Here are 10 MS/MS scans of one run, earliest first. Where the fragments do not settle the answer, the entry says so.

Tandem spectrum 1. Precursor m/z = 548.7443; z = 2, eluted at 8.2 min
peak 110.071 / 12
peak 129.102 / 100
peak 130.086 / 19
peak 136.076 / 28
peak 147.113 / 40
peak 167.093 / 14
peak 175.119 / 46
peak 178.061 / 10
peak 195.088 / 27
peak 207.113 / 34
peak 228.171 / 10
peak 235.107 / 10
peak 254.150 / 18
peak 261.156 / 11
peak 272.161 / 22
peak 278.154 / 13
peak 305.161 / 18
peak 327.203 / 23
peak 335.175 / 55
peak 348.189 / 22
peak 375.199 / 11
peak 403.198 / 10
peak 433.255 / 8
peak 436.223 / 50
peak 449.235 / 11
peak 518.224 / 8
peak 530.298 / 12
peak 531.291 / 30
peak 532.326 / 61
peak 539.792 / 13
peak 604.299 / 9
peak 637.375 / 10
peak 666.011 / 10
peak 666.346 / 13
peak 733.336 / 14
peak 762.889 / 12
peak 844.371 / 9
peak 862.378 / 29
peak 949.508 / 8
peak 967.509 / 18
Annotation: y1 +K 147.113; y5 604.299; y6 +E 733.336; y7 +E 862.378; b2 +AY 235.107; y1-H2O 129.102; y1-NH3 130.086; y7-H2O 844.371; a2 207.113; Y immonium 136.076
Matches:
- AYEEAQEEK 99%
Precursor mass error: +1.8 ppm; Matched intensity: 33%; Bonds covered: 4 of 8; Order not fixed by the main ion series: A1-Y2, A5-E8

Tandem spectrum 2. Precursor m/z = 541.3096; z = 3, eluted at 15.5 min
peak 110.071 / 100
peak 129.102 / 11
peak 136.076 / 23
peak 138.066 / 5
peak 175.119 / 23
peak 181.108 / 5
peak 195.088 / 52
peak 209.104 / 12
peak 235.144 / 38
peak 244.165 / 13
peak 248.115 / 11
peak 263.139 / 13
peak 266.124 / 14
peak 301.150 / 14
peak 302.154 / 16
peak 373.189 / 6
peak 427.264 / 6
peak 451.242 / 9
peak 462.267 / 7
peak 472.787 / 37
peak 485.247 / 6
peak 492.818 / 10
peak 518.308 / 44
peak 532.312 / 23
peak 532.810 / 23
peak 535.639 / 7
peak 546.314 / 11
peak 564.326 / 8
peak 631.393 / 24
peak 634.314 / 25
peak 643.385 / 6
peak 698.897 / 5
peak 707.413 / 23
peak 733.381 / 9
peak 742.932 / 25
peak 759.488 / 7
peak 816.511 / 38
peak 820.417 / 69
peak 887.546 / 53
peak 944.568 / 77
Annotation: y1 +R 175.119; y8^2+ 492.818; y11^2+ +VSD 643.385; y12^2+ +Q 707.413; y13^2+ +A 742.932; b2 +HA 209.104; y12-NH3^2+ 698.897; a2 181.108; precursor-NH3^3+ 535.639; H immonium 110.071
Matches:
- HAQVSDLVIERAKR 90%
Precursor mass error: +0.6 ppm; Matched intensity: 24%; Bonds covered: 5 of 13; Order not fixed by the main ion series: V4-D6, L7-K13
Likely also present: HGAGKIPFVR [z=2] - b2 195.088; b3 266.124; b5 451.242; y4 518.308; b6 564.326; y5 631.393; y6 759.488; y7 816.511; y8 887.546; y9 944.568

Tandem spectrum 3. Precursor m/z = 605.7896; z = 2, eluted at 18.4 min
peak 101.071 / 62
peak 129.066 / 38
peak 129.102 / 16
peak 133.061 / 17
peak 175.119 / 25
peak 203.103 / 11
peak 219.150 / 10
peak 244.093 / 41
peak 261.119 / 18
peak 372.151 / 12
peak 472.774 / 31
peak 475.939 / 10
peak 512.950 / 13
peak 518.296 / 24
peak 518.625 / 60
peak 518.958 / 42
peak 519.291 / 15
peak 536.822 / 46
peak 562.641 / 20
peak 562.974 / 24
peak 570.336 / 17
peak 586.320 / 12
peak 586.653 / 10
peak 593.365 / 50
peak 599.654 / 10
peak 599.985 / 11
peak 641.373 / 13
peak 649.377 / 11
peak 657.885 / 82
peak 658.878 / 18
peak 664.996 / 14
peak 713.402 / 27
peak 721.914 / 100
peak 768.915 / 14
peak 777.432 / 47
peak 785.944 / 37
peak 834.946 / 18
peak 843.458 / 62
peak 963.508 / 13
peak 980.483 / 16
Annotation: y1 +N 133.061; y9 980.483; a2 203.103
Matches:
- TEDGSYLGRVN 60%
Likely also present: GADQQEIKFRAPVQAR [z=3] - b2 129.066; y1 175.119; b3 244.093; b4 372.151; y5 570.336; y6 641.373

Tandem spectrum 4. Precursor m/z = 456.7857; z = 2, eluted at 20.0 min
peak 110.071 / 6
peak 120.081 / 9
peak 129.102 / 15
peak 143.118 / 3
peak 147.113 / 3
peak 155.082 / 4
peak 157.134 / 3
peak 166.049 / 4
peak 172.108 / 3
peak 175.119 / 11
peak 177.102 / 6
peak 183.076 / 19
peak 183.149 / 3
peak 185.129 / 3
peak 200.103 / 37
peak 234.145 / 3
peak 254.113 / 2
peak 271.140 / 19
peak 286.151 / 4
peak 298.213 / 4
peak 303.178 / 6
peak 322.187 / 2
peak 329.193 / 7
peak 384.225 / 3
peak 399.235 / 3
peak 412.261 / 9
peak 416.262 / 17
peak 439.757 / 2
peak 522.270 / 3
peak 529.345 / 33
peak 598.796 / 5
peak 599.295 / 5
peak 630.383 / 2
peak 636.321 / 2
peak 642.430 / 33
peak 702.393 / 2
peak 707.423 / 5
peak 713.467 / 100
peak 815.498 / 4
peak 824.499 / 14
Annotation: y1 +R 175.119; y2 +Q 303.178; y3 +I 416.262; y4 +L 529.345; y5 +L 642.430; y6 +A 713.467; b2 +AQ 200.103; b3 +A 271.140; b4 +L 384.225; y2-NH3 286.151; y3-NH3 399.235; y7-NH3 824.499; b2-NH3 183.076; b3-NH3 254.113; a2 172.108; internal-AL-CO 157.134; internal-AL 185.129; internal-ALL 298.213
Matches:
- AQALLIQR 99%
Precursor mass error: +1.7 ppm; Matched intensity: 75%; Bonds covered: 6 of 7; Order not fixed by the main ion series: A1-Q2

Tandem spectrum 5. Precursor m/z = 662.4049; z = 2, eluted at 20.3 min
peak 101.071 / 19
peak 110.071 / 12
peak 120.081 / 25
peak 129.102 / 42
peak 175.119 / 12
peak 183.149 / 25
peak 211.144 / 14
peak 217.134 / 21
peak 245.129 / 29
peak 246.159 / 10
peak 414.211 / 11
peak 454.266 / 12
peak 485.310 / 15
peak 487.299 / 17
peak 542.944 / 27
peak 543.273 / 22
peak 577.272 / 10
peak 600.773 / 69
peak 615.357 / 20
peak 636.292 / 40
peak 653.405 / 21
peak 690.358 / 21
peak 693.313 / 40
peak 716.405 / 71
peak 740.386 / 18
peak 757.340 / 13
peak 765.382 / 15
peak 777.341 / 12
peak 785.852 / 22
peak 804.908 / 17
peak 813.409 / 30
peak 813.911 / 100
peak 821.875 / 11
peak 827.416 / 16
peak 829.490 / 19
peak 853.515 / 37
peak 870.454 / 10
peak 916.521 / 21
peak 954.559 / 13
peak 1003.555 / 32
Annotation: y4 485.310; y8 853.515; y9 +T 954.559; y1-H2O 129.102; b4-NH3 454.266; a1 101.071; precursor-H2O^2+ 653.405
Matches:
- QLKTPGLTPLQK 90%
Precursor mass error: +2.3 ppm; Matched intensity: 16%; Bonds covered: 3 of 11; Order not fixed by the main ion series: Q1-K3, P5-T8, P9-K12
Likely also present: AGREYIHNSGDANQGASSITQQLAR [z=4] - y1 175.119; b4 414.211; y4 487.299; b5 577.272; y5 615.357; b6 690.358; y6 716.405; b7 827.416; y7 829.490; y8 916.521; y9 1003.555

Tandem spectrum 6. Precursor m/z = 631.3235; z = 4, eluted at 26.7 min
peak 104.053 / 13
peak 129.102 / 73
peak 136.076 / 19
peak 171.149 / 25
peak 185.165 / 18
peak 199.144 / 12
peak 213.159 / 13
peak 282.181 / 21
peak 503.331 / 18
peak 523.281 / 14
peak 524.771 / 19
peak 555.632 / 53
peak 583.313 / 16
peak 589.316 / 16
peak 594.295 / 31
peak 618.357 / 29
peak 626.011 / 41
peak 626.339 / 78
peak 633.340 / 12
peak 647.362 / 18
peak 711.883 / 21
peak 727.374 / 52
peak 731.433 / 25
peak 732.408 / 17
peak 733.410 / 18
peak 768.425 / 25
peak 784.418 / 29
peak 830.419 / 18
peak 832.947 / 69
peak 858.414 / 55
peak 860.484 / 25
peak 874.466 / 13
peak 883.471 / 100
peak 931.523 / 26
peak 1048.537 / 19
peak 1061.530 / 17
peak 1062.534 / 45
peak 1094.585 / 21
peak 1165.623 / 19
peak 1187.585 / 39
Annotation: y10 1187.585; y10^2+ 594.295; y14^2+ 784.418; y14^3+ 523.281; y15^2+ +P 832.947; y15^3+ 555.632; b7 727.374; b8 +M 858.414; y1-H2O 129.102; a8 830.419; internal-PAL 282.181; M immonium 104.053
Matches:
- SVRPTGEMPPALVPLNDDRMQAK 60%
Likely also present: KTEIEKAYAELDKVTR [z=3] - y4 503.331; y5 618.357; y7 860.484; y8 931.523; y9 1094.585; y10 1165.623

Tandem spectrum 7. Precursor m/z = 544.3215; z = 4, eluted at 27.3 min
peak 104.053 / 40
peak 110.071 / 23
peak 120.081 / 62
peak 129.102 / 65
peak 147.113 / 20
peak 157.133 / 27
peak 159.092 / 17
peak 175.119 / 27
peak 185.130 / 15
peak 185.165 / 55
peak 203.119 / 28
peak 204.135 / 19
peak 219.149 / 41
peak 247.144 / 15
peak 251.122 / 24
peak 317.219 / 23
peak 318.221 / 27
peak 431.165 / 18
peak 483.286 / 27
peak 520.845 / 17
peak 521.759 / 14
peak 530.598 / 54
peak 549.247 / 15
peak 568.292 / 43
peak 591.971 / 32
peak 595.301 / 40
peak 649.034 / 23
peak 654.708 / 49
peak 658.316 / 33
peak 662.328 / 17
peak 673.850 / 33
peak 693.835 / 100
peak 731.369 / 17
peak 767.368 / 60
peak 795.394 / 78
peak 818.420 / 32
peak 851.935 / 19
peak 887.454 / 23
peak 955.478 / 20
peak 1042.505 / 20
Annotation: y1 +K 147.113; y10^2+ 520.845; y17^3+ 654.708; y1-H2O 129.102; a2 185.165; W immonium 159.092
Matches:
- LVWEDVKYTPGTLKVVAKK 60%

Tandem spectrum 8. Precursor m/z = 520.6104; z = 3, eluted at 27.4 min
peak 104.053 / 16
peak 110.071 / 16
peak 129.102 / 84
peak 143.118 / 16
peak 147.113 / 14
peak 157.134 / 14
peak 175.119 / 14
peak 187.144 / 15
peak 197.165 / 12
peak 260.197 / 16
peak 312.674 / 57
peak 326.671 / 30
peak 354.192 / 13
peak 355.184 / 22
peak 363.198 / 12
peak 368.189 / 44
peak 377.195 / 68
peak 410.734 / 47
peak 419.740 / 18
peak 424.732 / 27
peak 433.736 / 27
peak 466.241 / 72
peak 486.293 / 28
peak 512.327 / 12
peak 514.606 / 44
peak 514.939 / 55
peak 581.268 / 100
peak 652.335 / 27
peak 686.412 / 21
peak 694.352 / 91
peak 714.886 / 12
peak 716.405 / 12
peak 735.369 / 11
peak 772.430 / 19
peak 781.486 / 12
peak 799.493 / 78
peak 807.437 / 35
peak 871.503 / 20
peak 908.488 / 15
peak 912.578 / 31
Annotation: y1 +R 175.119; y4 +GFS 466.241; y5 +D 581.268; y6 +I 694.352; y7 +L 807.437; y8 +T 908.488; y12^2+ 714.886; b5 652.335; b5^2+ 326.671; b6^2+ +T 377.195; b7^2+ +L 433.736; b6-H2O 735.369; b6-H2O^2+ 368.189; b7-H2O^2+ 424.732; precursor-H2O^3+ 514.606; M immonium 104.053; H immonium 110.071; precursor-H2O^3+ 13C 514.939
Matches:
- MNRLHTLIDGFSR 99%
Precursor mass error: +3.5 ppm; Matched intensity: 55%; Bonds covered: 7 of 12; Order not fixed by the main ion series: N2-H5, G10-S12
Likely also present: KILSLPELK [z=2] - y1 147.113; y2 260.197; y4 486.293; y6 686.412; b7 781.486; y7 799.493; y8 912.578

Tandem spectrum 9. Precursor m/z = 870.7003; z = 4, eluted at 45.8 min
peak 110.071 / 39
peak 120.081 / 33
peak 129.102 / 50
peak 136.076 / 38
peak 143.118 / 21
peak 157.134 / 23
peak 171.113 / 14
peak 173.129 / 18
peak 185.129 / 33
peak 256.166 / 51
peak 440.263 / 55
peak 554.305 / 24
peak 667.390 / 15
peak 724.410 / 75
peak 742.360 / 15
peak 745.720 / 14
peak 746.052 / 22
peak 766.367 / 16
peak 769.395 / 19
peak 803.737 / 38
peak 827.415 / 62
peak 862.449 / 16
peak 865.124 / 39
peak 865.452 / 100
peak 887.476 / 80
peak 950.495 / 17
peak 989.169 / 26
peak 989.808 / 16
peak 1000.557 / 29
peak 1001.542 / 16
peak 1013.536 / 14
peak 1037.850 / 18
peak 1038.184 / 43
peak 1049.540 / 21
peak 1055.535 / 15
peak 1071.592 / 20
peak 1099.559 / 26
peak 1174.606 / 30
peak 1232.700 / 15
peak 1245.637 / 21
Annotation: y4 440.263; y5 +N 554.305; y6 +L 667.390; y7 +G 724.410; y8 +Y 887.476; y9 +L 1000.557; y10 +A 1071.592; y11 +C 1174.606; y12 +A 1245.637; y29^3+ 1037.850; b2 +LA 185.129; b3 +A 256.166; b20^2+ 1049.540; b21^3+ +H 745.720; b22^3+ +A 769.395; b23^3+ +C 803.737; b24^3+ +A 827.415; a2 157.134; internal-GL-CO 143.118; internal-GL 171.113; H immonium 110.071; F immonium 120.081; Y immonium 136.076; b21^3+ 13C 746.052; y29^3+ 13C 1038.184
Matches:
- LAALFDEHGALDRLQGFVSGHACALYGLNPPAR 90%
Precursor mass error: +4.4 ppm; Matched intensity: 68%; Bonds covered: 13 of 32; Order not fixed by the main ion series: L1-A2, F5-G20, P30-R33

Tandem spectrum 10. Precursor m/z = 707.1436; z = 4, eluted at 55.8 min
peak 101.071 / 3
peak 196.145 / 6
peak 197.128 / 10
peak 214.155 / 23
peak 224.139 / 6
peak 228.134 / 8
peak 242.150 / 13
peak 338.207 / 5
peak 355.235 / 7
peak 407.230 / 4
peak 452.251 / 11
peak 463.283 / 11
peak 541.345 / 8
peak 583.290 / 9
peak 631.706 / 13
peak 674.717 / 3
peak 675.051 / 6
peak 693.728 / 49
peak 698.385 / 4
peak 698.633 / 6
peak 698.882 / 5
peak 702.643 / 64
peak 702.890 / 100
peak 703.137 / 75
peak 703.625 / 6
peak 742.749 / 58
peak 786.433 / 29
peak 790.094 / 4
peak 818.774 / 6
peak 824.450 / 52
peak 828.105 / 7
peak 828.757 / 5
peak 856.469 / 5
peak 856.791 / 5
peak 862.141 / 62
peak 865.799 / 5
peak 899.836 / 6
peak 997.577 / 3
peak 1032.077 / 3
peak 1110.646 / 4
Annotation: y5 541.345; y8^2+ +RLD 463.283; y17^3+ 631.706; y18^3+ +E 674.717; y19^3+ +G 693.728; y20^3+ +F 742.749; y21^3+ +M 786.433; y22^3+ +N 824.450; y23^3+ +L 862.141; y24^3+ +L 899.836; b2 +QL 242.150; b3 +L 355.235; b2-H2O 224.139; b3-NH3 338.207; b4-NH3 452.251; b5-NH3 583.290; a1 101.071; a2 214.155; precursor-H2O^4+ 702.643; precursor-NH3^4+ 702.890; internal-VP 197.128; internal-LN 228.134; y18^3+ 13C 675.051; precursor-NH3^4+ 13C 703.137
Matches:
- QLLNMFGEGTLLRQAIDRLDGLVPR 90%
Precursor mass error: +2.5 ppm; Matched intensity: 89%; Bonds covered: 10 of 24; Order not fixed by the main ion series: G9-D17, R18-D20, G21-R25

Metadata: The sample under study is from Akkermansia muciniphila ATCC BAA-835. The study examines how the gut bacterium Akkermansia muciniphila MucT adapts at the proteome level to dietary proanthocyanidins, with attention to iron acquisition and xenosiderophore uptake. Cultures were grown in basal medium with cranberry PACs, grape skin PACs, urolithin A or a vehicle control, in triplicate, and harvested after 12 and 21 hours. Sample conditions: strain: MucT (ATCC BAA-835); material: cells; medium: basal medium; treatment: vehicle control; time: 12 h. The peptides result from digestion with trypsin. Instrument and fragmentation method: Orbitrap Exploris 480, HCD.